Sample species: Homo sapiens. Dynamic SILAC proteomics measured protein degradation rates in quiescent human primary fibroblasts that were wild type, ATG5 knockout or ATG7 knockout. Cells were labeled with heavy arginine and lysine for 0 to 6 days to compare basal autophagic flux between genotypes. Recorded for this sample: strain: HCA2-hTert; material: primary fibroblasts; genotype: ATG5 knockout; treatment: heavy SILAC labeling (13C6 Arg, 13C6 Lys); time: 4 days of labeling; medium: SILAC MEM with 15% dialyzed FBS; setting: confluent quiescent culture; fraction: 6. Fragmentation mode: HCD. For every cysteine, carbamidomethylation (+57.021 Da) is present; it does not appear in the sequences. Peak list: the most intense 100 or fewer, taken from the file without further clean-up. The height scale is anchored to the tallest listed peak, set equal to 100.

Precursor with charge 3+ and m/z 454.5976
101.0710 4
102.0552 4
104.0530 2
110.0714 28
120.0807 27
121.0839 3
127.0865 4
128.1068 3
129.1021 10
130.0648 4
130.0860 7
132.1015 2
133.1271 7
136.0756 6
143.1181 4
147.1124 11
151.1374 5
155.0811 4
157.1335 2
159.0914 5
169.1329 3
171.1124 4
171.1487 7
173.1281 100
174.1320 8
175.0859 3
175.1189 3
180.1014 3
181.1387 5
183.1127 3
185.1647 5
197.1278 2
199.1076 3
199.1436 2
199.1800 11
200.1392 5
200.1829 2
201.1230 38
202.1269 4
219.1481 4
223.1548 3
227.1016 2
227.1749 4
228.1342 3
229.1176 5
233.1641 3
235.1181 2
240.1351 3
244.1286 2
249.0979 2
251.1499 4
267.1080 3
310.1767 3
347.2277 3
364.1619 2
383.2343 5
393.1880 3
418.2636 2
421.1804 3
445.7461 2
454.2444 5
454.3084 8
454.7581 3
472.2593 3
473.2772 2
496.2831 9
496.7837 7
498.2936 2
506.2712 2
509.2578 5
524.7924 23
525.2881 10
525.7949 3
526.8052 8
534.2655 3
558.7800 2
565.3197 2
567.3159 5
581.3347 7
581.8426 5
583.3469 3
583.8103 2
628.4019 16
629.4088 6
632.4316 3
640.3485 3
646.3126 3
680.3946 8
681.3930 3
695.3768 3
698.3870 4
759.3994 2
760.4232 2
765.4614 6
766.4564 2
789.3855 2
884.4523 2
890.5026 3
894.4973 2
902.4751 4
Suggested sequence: SLLGPEHPLASLK
Estimated confidence: 99%
PTMs: none; Chemical formula: C62H104N16O18; Backbone bonds with an ion: 9 of 12; Order not fixed by the main ion series: S1-L2, P8-L9, S11-L12
Explained peaks: a2 (173.1281) | b2 (201.1230) | Imm-H (110.0714) | y10^2 (524.7924) | y6 (628.4019) | int. LL-CO (199.1800) | y1 (147.1124) | y1-H2O (129.1021) | y9^2 (496.2831) | a2 iso1 (174.1320) | y11^2 (581.3347) | y9^2 iso1 (496.7837) | y1-NH3 (130.0860) | y6 iso1 (629.4088) | y7 (765.4614) | y7^2 (383.2343) | int. GP (155.0811) | Imm-E (102.0552) | int. LL (227.1749) | int. GP-CO (127.0865) | int. LG-CO (143.1181) | int. LG (171.1124) | b2 iso1 (202.1269) | b2-H2O (183.1127) | int. GPEH (421.1804) | int. EH (267.1080) | precursor^2 (681.3930) | y3 (347.2277) | int. PE-CO (199.1076) | y4 (418.2636) | y8 (894.4973) | int. PE (227.1016) | int. PEH (364.1619) | int. LL-CO iso1 (200.1829) | int. EH-H2O (249.0979) | int. HP (235.1181)